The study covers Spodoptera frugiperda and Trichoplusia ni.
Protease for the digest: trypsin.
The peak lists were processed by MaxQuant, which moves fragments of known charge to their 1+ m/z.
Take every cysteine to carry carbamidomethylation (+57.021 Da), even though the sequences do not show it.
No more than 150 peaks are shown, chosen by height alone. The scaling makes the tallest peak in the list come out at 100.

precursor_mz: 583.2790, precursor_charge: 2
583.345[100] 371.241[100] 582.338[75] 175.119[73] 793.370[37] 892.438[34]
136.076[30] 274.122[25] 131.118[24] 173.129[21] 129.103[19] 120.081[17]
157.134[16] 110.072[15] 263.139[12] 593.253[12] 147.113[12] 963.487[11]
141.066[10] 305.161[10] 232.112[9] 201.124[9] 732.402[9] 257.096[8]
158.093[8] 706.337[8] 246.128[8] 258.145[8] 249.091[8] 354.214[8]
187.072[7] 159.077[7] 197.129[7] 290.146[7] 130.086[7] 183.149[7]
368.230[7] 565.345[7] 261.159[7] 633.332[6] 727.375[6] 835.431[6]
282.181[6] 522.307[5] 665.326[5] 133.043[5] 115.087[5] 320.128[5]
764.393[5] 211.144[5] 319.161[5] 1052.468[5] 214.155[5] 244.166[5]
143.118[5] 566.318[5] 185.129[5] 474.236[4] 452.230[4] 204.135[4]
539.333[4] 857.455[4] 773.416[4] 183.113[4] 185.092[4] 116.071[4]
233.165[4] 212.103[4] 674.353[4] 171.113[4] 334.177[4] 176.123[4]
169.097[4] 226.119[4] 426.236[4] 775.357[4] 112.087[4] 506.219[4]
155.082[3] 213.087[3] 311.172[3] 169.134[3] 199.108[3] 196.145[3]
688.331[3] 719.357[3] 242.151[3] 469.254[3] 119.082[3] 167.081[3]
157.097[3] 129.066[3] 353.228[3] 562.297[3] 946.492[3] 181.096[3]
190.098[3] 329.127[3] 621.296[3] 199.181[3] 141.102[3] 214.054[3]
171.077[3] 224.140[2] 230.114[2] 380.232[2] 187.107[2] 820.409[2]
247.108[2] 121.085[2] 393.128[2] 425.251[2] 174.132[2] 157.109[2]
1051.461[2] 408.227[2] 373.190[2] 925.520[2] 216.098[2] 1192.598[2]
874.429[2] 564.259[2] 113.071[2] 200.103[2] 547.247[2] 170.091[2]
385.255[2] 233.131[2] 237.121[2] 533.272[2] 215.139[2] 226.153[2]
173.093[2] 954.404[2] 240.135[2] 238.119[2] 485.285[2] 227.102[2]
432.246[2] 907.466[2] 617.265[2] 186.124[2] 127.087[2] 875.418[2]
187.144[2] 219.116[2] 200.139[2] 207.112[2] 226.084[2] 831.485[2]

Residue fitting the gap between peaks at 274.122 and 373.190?
It works out to 99.068, which fits valine (V) (residue mass 99.068).

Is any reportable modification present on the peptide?
No reportable modification.

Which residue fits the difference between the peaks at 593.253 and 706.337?
They sit 113.084 apart, and that matches leucine or isoleucine (L/I) (residue mass 113.084).

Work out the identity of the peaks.
112.087 → R-NH3 immonium
133.043 → C(cam) immonium
157.109 → y1-H2O
158.093 → y1-NH3
175.119 → y1
176.123 → y1 iso1
246.128 → a2
274.122 → b2
290.146 → y2
373.190 → b3
506.219 → y4
593.253 → y5
688.331 → y6-H2O
706.337 → y6
775.357 → y7-H2O
793.370 → y7
874.429 → y8-H2O
875.418 → y8-NH3
892.438 → y8
1052.468 → y9

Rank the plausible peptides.
LCVSLSSEDR
P(correct): 99%
Runners-up: nothing close

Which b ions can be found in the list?
b2 and b3.

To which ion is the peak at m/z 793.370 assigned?
The peak at m/z 793.370 is assigned to y7, which represents the last 7 residues (SLSSEDR), charge 1+.

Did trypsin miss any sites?
Missed cleavages: none.